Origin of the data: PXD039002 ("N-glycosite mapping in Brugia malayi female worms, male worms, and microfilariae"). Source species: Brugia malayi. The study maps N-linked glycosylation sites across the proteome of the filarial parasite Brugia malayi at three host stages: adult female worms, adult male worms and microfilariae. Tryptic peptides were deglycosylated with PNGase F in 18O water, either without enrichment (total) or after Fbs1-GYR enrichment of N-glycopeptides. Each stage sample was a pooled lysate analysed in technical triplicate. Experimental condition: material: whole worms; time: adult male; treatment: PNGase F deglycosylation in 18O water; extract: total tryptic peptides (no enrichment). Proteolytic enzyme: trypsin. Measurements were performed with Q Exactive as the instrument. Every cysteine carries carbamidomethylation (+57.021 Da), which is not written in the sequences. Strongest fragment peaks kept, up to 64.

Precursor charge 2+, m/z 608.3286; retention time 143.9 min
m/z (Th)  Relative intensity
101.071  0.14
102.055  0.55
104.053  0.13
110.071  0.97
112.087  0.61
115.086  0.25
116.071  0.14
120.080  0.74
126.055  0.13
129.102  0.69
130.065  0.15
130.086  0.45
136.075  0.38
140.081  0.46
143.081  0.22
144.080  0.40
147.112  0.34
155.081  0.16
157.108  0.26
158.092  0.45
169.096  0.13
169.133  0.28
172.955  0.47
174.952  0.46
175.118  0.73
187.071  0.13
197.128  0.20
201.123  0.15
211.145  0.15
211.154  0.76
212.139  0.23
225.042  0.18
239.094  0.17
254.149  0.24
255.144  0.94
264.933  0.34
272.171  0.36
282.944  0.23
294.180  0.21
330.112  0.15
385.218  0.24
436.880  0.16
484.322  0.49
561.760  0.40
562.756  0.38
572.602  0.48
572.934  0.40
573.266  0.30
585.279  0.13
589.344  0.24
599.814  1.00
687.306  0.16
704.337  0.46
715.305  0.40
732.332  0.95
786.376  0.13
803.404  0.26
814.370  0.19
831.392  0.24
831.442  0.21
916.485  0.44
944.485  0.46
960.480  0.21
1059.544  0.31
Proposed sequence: RVEMSEVLPR (prob. 99%)
Mods: none | Molecular formula: C51H90N16O16S | Mass error: -1.2 ppm | Matched intensity: 44% | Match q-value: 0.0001 | Protein's organism: Brugia malayi
Fragment ions:
mz,ion
102.055,immonium E
104.053,immonium M
112.087,immonium R-NH3
157.108,y1-H2O
158.092,y1-NH3
175.118,y1
255.144,y2-NH3
272.171,y2
385.218,b3
484.322,y4
585.279,b5-H2O
599.814,precursor-NH3++
704.337,a6
715.305,b6-NH3
732.332,b6
803.404,a7
814.370,b7-NH3
831.392,b7
831.442,y7
916.485,a8
944.485,b8
960.480,y8
1059.544,y9